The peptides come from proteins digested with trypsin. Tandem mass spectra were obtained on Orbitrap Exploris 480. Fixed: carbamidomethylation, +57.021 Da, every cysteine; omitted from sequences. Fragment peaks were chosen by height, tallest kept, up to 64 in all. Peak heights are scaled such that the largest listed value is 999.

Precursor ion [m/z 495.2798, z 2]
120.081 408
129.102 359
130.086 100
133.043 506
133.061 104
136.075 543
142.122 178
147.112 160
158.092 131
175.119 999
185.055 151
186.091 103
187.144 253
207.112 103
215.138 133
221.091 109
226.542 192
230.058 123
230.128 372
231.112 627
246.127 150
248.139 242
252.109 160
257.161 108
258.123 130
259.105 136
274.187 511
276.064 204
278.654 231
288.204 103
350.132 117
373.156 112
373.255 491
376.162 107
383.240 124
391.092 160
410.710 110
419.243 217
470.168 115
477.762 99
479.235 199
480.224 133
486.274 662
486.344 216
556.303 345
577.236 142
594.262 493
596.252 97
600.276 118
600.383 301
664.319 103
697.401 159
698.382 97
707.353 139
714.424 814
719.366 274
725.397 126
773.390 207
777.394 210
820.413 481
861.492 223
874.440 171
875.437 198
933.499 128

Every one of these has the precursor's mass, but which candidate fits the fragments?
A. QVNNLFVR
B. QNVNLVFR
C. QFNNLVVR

C, peptide QFNNLVVR. In terms of matched b and y ions, the counts are 3 for A, 2 for B and 7 for C.

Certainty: 99%
Labelled peaks: [(120.081, "Imm-F"), (158.092, "y1-NH3"), (175.119, "y1"), (248.139, "a2"), (257.161, "y2-NH3"), (258.123, "b2-H2O"), (259.105, "b2-NH3"), (274.187, "y2"), (373.255, "y3"), (376.162, "int FNN"), (486.274, "p-H2O++"), (486.344, "y4"), (600.276, "b5-NH3"), (600.383, "y5"), (697.401, "y6-NH3"), (714.424, "y6"), (861.492, "y7")]